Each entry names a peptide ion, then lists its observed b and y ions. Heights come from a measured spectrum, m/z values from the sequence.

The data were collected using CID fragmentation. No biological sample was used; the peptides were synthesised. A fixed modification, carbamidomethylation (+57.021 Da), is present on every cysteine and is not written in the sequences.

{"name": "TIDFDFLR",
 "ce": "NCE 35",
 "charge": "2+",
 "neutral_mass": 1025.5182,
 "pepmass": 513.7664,
 "peak_mz": [812.394, 215.139, 697.367, 330.166, 550.298, 435.271, 477.234, 592.261, 463.243, 175.119, 288.203, 852.414, 406.701, 739.330, 925.478, 349.187],
 "rel": [100, 23, 10, 7, 6, 3, 2, 2, 1, 1, 1, 1, 1, 1, 1, 1],
 "assignment": ["y6", "b2", "y5", "b3", "y4", "y3", "b4", "b5", "y7++", "y1", "y2", "b7", "y6++", "b6", "y7", "y5++"]}

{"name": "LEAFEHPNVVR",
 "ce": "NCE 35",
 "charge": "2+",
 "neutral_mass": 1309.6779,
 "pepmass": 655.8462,
 "peak_mz": [584.352, 534.783, 721.410, 727.341, 850.453, 499.264, 599.304, 1068.558, 997.521, 590.282, 361.209, 1136.573, 314.171, 243.134, 1037.505, 425.730, 487.299, 461.239, 274.187, 373.256, 938.437, 824.394, 1197.601, 519.256, 292.679],
 "rel": [100, 87, 65, 45, 31, 16, 13, 13, 10, 10, 9, 8, 8, 8, 5, 4, 3, 3, 3, 2, 2, 1, 1, 1, 1],
 "assignment": ["y5", "y9++", "y6", "b6", "y7", "y8++", "y10++", "y9", "y8", "b5", "y6++", "b10", "b3", "b2", "b9", "y7++", "y4", "b4", "y2", "y3", "b8", "b7", "y10", "b9++", "y5++"]}

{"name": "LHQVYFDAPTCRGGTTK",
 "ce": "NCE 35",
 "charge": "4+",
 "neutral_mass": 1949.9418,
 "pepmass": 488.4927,
 "peak_mz": [582.277, 655.812, 437.543, 394.708, 326.499, 524.764, 524.921, 452.222, 478.277, 641.341, 321.174, 350.178, 388.521, 440.719, 788.409, 974.473, 903.436, 737.343, 779.383, 251.150, 515.914, 390.195, 379.209, 880.431, 463.251, 406.230, 613.293, 248.160, 147.113, 619.352, 239.642, 602.286, 536.267, 232.129, 666.806, 567.607, 568.603, 349.208, 496.907, 310.180, 175.108, 294.148, 534.921, 260.466, 977.483, 801.878, 773.367, 207.122, 491.898],
 "rel": [100, 79, 41, 35, 27, 26, 26, 23, 22, 22, 20, 10, 7, 7, 5, 3, 3, 3, 2, 2, 2, 2, 1, 1, 1, 1, 1, 1, 1, 1, 1, 1, 1, 1, 1, 1, 1, 1, 1, 1, 1, 1, 1, 1, 1, 1, 1, 1, 1],
 "assignment": ["y11++", "y12++", "y12+++", "b6++", "y9+++", "y10++", "y14+++", "b7++", "b4", "b5", "b5++", "y10+++", "y11+++", "y8++", "b6", "b8", "b7", "y13++", "y7", "b2", "b13+++", "y7++", "b3", "y8", "y5", "y4", "y16+++", "y2", "y1", "y6", "b4++", "b16+++", "b9++", "y5++", "b11++", "y15+++", "b15+++", "y3", "b12+++", "y6++", "y3++", "y8+++", "b14+++", "y7+++", "y9", "b14++", "b13++", "y6+++", "y13+++"]}

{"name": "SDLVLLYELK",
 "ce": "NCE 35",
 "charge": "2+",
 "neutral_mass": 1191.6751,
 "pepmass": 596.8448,
 "peak_mz": [778.471, 552.303, 665.387, 415.219, 641.387, 316.150, 877.539, 528.303, 1046.577, 804.450, 389.239, 990.623, 933.493, 553.329, 495.815, 260.197, 203.066, 439.273, 333.197, 1105.650],
 "rel": [100, 54, 42, 40, 39, 33, 29, 28, 18, 17, 14, 13, 12, 11, 6, 6, 3, 1, 1, 1],
 "assignment": ["y6", "y4", "y5", "b4", "b6", "b3", "y7", "b5", "b9", "b7", "y3", "y8", "b8", "y9++", "y8++", "y2", "b2", "y7++", "y5++", "y9"]}

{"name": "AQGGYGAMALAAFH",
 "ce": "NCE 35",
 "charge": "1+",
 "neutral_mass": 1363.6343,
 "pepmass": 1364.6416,
 "peak_mz": [1165.546, 629.341, 1062.504, 1209.572, 991.467, 920.429, 558.303, 888.440, 760.381, 445.219, 807.345, 831.418, 1108.524, 736.308, 1293.604, 1051.503, 605.268, 534.231],
 "rel": [100, 82, 77, 65, 59, 54, 47, 46, 41, 36, 35, 31, 29, 19, 16, 15, 14, 3],
 "assignment": ["y12", "y6", "b12", "b13", "b11", "b10", "y5", "y9", "y7", "y4", "b9", "y8", "y11", "b8", "y13", "y10", "b7", "b6"]}

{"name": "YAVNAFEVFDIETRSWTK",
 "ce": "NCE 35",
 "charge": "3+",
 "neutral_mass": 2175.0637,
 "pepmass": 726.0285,
 "peak_mz": [1007.007, 755.880, 691.359, 235.108, 641.825, 964.963, 519.256, 510.777, 1020.547, 334.176, 894.436, 778.421, 448.219, 677.373, 568.291, 1041.504, 666.325, 454.235, 795.367, 907.463, 261.140, 521.272, 1156.531, 389.714, 248.160, 339.190, 1135.574, 434.240, 1282.643, 1398.658],
 "rel": [100, 96, 52, 44, 32, 17, 16, 14, 12, 12, 11, 10, 10, 10, 10, 10, 9, 8, 7, 6, 6, 5, 5, 5, 4, 4, 3, 1, 1, 1],
 "assignment": ["y17++", "y12++", "y11++", "b2", "y10++", "b16++", "b5", "y8++", "y8", "b3", "b8", "y6", "b4", "y5", "y9++", "b9", "b6", "y7++", "b7", "y7", "y4++", "y4", "b10", "y6++", "y2", "y5++", "y9", "y3", "y10", "b12"]}